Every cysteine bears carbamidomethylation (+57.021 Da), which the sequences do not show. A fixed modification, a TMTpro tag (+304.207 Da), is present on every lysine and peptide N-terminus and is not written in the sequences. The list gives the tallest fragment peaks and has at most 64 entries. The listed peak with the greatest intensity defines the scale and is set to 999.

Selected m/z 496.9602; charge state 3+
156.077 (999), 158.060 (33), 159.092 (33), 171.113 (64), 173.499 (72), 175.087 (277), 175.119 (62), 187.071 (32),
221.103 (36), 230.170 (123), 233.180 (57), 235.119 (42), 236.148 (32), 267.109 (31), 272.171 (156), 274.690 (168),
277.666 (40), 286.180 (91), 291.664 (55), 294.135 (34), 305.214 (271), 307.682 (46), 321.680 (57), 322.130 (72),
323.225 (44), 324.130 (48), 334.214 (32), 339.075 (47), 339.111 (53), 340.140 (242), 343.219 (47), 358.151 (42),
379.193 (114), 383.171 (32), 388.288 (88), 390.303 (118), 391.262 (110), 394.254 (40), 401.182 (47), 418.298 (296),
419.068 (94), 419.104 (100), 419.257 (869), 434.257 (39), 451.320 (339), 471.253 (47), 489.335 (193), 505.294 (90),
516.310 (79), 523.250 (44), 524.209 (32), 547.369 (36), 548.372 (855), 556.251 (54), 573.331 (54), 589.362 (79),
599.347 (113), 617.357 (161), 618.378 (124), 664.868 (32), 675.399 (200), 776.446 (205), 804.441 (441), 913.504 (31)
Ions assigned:
- 451.320: y1+ +K
- 548.372: y2+ +P
- 274.690: y2++
- 343.219: y3++ +H
- 418.298: b1+ +I
- 489.335: b2+ +A
- 618.378: b3+ +E
- 675.399: b4+ +G
- 804.441: b5+ +E
- 471.253: b6++ +H
- 390.303: a1+
- 776.446: a5+
- 324.130: int. GEH
- 305.214: tag ion
Best hit: IAEGEHPK (prob. 99%)
Modifications: only the fixed ones | Formula: C54[13C]14H111N13[15N]4O19 | Mass error: -0.4 ppm | Intensity explained: 39% | Bonds covered: 7 of 7 | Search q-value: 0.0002 | Protein: dolichyl-diphosphooligosaccharide--protein glycotransferase (Stt3b, A0ABK0L9F4) | Position in protein: 679-686 | Organism: Rattus norvegicus | Order not shown by the fragments: none

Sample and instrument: The sample originates from Rattus norvegicus. Experimental condition: material: whole brain. Enzymatic digestion was performed using trypsin. Spectra were recorded on Orbitrap Fusion using HCD fragmentation.